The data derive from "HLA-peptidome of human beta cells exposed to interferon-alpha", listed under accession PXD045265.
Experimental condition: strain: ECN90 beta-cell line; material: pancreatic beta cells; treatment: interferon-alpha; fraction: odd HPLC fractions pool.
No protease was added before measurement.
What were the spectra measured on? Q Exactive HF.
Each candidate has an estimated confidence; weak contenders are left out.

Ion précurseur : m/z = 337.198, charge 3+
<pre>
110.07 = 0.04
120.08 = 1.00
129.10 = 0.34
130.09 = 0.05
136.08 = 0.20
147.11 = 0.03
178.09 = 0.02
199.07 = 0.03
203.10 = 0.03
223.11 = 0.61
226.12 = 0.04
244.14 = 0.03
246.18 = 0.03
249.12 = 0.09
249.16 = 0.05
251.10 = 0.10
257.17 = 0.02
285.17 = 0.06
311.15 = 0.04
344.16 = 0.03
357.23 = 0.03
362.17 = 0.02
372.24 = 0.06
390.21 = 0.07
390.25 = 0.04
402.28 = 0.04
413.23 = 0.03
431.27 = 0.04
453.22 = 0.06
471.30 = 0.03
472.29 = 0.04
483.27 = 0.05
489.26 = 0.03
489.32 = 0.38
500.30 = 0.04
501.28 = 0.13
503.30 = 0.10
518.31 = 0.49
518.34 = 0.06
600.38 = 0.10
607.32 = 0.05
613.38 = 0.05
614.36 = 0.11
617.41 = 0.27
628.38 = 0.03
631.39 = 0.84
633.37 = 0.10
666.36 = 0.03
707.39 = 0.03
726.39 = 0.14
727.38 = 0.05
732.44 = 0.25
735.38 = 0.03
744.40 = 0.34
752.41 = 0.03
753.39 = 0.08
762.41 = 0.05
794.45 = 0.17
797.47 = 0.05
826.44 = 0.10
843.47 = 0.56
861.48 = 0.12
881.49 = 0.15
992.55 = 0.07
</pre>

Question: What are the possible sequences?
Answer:
  KSYLSRQK (99%)

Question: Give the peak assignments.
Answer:
147.11 → y1
431.27 → y3
518.31 → y4
631.39 → y5
794.45 → y6
881.49 → y7
129.10 → y1-H2O
130.09 → y1-NH3
500.30 → y4-H2O
501.28 → y4-NH3
613.38 → y5-H2O
614.36 → y5-NH3
362.17 → b3-NH3
357.23 → internal LSR
136.08 → imm(Y)

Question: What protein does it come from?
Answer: Telomerase protein component 1 (TEP1, Q99973), residues 1061 to 1068.

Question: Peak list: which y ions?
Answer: y1, y3, y4, y5, y6 and y7.

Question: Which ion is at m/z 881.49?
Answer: The peak at m/z 881.49 is y7: the last 7 residues (SYLSRQK), charge 1+.